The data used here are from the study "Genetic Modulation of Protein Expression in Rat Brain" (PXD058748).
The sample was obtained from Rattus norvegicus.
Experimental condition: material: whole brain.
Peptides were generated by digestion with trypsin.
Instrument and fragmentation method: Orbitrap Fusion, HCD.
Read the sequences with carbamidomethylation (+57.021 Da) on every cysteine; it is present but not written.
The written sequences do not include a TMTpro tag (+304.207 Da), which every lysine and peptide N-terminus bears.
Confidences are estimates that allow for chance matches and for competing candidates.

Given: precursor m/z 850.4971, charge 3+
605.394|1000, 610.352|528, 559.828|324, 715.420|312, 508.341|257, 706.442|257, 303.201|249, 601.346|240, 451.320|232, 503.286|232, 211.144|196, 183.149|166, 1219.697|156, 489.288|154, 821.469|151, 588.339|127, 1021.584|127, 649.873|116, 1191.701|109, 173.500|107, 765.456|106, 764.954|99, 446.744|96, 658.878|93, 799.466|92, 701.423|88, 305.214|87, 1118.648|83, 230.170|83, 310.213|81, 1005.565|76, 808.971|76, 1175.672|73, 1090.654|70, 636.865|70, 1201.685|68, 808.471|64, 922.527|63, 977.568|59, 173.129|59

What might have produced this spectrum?
RESQSILTPLVSLDTPGK
How sure: almost certain, 99%
Alternatives: none found

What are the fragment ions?
183.149 = internal PL-CO, 211.144 = internal PL, 303.201 = y3^2+, 305.214 = cleaved tag, 310.213 = internal PLV, 446.744 = b5^2+, 451.320 = y1, 503.286 = b6^2+, 508.341 = y2, 559.828 = b7^2+, 601.346 = b8-H2O^2+, 605.394 = y3, 610.352 = b8^2+, 649.873 = b9-H2O^2+, 658.878 = b9^2+, 706.442 = y4, 715.420 = b10^2+, 764.954 = b11^2+, 765.456 = b11^2+ isotope, 799.466 = b12-H2O^2+, 808.471 = b12^2+, 808.971 = b12^2+ isotope, 821.469 = y5, 922.527 = b14^2+, 977.568 = a6, 1005.565 = b6, 1021.584 = y7, 1090.654 = a7, 1118.648 = b7, 1191.701 = a8, 1201.685 = b8-H2O, 1219.697 = b8

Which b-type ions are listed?
b5, b6, b7, b8, b9, b10, b11, b12 and b14.

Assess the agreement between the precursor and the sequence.
Taking 850.4980 as the calculated m/z, the error equals -1.0 ppm.

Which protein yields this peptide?
Glyoxalase domain-containing protein 4 (Glod4, Q5I0D1), residues 220 to 237; the same sequence is also encoded elsewhere (other genes: 1).

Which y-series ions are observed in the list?
y1, y2, y3, y4, y5 and y7.